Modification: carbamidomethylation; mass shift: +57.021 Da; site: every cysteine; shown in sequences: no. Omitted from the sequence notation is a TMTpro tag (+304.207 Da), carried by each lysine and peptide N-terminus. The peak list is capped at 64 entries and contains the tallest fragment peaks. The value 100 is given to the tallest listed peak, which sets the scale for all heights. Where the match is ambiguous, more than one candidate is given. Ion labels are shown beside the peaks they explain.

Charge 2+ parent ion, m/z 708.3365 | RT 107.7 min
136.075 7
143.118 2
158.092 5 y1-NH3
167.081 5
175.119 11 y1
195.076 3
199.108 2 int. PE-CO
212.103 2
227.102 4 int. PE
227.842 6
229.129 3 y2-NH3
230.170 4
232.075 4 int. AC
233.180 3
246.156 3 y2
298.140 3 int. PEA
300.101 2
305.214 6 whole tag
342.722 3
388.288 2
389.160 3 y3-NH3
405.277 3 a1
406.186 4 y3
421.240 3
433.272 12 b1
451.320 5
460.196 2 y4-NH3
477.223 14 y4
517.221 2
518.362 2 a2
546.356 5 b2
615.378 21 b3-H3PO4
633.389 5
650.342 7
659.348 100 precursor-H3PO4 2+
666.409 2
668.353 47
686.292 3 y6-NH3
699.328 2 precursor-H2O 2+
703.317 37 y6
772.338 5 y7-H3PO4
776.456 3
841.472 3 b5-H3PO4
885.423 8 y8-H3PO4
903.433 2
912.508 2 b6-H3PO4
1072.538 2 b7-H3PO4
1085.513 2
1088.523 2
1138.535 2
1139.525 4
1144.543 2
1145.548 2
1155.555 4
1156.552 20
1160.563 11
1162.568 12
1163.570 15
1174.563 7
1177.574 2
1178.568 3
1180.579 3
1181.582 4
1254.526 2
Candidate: QLS[Phospho]PEACAR
Confidence in the match: 0.99
Competing matches: none
PTMs: phosphorylation on S3 | Molecular formula: C49[13C]7H96N15[15N]2O21PS | Monoisotopic mass: 1414.6601 Da | Explained intensity: 56% | Bond coverage: 7 of 8 | Source protein: F-box/LRR-repeat protein 19 (FBXL19, Q6PCT2) | Protein positions: 664-672 | Species: Homo sapiens | Residues the ladder does not order: P4-E5

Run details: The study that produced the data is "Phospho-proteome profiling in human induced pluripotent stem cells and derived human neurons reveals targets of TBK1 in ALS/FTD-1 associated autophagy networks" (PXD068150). Biological source: Homo sapiens. The sample: method: TMTpro 18-plex, Orbitrap HCD MS2. Digestion was done with trypsin. Ions fragmented via HCD.